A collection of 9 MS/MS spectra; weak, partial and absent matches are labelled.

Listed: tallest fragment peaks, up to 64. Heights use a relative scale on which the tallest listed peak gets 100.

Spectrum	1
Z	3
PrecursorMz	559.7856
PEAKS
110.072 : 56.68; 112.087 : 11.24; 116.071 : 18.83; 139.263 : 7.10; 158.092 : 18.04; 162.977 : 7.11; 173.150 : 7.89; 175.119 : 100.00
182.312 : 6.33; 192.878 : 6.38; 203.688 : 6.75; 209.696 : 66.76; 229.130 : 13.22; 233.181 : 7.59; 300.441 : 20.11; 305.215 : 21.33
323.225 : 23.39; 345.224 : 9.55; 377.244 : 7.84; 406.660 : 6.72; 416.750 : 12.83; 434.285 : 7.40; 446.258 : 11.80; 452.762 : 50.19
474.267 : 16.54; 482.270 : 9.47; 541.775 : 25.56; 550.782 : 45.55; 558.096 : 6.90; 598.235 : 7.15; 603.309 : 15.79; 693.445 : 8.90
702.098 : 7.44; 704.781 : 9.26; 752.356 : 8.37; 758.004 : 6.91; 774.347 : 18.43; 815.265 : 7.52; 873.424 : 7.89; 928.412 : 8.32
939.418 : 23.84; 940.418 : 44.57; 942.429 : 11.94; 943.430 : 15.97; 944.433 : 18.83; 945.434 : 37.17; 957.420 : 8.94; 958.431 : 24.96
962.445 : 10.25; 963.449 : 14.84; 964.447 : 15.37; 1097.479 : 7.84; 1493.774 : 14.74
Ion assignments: none made
Assignment: unknown

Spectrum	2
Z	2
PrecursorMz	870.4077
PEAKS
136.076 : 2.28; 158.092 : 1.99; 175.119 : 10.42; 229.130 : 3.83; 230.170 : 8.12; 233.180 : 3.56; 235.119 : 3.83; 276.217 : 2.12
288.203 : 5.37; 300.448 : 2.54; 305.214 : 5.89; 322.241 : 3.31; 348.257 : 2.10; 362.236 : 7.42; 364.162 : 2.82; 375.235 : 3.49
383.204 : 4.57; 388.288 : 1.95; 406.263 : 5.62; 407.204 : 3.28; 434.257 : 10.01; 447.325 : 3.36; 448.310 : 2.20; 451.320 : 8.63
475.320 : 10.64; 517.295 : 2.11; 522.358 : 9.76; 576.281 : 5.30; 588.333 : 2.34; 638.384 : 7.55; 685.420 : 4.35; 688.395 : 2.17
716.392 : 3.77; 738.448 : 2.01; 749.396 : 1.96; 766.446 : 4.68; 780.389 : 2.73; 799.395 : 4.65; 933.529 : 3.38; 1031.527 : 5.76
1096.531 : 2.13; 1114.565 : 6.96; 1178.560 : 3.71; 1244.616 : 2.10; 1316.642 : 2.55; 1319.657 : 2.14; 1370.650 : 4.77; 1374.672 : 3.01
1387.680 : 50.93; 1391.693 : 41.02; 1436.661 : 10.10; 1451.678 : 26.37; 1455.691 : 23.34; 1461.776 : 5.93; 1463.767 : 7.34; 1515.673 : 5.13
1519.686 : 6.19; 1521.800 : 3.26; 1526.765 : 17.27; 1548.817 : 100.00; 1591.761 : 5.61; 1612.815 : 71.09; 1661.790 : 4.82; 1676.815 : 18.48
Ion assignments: none made
Assignment: unassigned

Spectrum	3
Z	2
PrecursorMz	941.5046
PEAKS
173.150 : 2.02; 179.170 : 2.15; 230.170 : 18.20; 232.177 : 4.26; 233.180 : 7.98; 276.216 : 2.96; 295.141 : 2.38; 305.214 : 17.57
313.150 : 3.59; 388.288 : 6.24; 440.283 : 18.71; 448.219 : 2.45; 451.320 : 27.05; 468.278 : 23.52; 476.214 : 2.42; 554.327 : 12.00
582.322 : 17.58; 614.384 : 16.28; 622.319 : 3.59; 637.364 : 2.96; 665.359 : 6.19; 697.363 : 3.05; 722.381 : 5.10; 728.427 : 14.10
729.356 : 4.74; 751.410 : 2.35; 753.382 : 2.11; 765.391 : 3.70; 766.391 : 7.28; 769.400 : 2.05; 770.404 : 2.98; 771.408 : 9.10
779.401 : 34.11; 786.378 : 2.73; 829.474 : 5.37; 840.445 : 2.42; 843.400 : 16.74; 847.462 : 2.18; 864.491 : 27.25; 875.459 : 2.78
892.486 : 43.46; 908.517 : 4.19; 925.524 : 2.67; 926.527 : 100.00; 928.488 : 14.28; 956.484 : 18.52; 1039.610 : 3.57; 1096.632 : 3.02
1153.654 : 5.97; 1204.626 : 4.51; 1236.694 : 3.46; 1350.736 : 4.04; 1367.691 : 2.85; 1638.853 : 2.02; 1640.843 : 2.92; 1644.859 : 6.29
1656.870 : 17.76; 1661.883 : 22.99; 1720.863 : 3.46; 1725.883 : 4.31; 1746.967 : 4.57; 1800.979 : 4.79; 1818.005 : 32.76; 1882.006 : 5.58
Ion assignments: none made
Assignment: no confident match

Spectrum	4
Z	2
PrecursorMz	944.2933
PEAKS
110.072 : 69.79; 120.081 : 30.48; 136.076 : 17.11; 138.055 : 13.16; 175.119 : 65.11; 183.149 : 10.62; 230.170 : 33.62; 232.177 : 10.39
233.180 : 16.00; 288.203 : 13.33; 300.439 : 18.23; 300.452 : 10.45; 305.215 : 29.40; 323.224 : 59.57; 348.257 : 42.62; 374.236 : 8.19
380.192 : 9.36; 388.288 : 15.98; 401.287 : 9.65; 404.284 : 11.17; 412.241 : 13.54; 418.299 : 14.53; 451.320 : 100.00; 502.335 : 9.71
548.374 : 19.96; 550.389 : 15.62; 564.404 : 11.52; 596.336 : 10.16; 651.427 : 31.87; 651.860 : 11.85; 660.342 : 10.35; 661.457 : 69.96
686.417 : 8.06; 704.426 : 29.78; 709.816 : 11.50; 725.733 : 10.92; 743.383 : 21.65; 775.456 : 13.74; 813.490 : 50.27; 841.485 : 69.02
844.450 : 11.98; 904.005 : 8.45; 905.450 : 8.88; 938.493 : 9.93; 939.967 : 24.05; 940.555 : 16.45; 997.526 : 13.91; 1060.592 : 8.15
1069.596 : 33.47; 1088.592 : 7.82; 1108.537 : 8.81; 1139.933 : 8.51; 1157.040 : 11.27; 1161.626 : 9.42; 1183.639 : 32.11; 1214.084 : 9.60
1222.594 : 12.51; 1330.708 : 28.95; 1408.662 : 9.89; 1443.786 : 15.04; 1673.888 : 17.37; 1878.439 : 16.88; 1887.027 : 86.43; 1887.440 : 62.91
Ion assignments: none made
Assignment: unknown

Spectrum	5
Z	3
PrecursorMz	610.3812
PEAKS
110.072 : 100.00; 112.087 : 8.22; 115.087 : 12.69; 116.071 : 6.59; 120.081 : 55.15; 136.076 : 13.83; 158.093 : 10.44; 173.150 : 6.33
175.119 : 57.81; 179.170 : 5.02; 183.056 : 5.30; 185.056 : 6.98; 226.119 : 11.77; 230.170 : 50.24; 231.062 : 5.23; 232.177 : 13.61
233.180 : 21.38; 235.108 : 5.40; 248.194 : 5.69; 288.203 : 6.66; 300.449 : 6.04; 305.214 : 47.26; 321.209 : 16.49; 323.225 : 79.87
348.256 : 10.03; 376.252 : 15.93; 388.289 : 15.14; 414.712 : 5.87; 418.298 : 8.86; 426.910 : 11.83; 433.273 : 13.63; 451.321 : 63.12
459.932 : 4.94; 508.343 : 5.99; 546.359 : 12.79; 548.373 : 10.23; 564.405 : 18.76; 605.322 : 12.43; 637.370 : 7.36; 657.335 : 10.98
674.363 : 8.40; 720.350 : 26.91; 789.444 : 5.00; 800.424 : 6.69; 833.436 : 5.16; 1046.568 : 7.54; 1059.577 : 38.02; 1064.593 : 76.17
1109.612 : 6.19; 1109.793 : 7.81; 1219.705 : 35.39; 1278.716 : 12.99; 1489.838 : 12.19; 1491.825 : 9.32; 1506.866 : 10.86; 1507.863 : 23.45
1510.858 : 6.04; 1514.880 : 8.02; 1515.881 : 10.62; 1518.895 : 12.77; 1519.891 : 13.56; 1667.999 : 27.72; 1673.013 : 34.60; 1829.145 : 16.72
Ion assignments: none made
Assignment: not identified

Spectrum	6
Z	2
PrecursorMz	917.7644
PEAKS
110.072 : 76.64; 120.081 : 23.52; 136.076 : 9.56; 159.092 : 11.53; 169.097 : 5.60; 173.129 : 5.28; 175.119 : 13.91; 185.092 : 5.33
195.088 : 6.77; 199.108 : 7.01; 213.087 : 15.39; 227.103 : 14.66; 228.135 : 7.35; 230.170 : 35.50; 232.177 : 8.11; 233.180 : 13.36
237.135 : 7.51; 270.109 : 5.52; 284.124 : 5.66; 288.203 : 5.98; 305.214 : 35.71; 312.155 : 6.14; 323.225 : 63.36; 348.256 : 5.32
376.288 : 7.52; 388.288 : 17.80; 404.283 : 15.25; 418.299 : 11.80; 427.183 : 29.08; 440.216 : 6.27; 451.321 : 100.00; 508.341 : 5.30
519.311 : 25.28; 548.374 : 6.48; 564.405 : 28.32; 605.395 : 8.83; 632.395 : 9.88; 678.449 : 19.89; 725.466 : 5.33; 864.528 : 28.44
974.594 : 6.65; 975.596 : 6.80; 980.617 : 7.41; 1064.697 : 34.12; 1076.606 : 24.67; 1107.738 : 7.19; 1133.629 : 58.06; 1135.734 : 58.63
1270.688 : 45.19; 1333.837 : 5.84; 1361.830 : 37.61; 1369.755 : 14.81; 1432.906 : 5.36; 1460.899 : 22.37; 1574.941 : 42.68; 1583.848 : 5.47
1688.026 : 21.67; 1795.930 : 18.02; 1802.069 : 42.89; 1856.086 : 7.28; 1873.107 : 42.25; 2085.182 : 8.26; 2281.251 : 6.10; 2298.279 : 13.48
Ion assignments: none made
Assignment: unidentified

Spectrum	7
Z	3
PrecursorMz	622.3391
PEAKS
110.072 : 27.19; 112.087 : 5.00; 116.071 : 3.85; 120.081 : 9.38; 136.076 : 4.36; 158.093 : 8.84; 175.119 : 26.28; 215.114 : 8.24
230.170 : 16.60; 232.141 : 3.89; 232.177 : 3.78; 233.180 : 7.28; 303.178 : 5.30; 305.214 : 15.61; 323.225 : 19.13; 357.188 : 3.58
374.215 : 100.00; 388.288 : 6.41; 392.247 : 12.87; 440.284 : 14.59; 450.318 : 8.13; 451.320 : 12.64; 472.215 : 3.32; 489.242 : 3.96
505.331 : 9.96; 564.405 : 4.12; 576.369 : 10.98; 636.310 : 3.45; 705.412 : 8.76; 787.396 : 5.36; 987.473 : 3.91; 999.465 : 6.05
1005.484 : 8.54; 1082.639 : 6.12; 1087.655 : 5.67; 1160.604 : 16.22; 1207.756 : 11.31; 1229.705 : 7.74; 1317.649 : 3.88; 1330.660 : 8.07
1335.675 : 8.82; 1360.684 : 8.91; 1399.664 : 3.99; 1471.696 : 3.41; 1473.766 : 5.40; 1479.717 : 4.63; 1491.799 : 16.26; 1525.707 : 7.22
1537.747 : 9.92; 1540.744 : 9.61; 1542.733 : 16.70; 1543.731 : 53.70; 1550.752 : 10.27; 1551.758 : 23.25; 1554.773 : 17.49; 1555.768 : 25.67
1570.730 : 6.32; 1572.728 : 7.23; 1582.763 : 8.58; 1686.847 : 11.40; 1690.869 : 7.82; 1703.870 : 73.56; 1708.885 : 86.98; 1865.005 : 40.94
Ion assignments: none made
Assignment: unidentified

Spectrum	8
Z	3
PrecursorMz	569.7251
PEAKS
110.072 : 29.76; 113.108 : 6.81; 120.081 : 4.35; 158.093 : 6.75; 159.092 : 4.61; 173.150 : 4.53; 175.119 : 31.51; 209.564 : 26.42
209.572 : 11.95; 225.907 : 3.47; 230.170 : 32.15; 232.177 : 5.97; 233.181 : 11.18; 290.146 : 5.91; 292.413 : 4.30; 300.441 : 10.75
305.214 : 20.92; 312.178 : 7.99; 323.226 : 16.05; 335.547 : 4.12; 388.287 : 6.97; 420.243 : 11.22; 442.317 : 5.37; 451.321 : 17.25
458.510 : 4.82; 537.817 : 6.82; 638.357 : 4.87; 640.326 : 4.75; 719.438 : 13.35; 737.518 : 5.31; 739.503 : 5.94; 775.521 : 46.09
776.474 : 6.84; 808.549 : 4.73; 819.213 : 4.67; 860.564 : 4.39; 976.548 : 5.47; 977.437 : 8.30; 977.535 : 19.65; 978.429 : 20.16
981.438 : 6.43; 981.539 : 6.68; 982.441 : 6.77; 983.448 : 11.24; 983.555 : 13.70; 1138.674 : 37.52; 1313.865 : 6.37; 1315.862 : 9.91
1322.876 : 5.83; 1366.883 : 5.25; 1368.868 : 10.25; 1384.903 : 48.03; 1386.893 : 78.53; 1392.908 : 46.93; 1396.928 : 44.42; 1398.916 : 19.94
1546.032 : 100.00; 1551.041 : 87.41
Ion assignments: none made
Assignment: unknown

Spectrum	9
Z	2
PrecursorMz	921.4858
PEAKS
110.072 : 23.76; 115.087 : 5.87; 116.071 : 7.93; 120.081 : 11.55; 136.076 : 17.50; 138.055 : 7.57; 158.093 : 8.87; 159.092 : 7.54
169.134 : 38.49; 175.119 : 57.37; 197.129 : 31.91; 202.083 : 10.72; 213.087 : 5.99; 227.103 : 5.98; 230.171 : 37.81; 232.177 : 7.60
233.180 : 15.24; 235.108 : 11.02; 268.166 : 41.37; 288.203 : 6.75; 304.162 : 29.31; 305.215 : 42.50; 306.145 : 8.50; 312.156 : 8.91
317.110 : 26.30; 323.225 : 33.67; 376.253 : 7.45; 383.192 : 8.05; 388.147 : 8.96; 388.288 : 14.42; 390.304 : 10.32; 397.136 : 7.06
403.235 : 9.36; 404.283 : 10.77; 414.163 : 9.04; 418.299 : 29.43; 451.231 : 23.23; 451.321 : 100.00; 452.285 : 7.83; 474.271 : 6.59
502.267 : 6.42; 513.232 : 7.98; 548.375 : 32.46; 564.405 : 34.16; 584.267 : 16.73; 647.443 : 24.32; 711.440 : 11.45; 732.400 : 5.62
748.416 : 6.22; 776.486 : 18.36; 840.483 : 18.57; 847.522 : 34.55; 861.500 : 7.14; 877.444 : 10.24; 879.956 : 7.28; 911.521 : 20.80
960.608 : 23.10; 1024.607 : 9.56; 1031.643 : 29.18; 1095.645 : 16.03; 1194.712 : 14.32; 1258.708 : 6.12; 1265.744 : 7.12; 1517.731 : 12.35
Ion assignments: none made
Assignment: unidentified

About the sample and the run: The sample was prepared from Homo sapiens. Proteolysis: trypsin. The measurements were made on Q Exactive HF-X. The software merged each recognised isotope cluster into one peak at charge 1.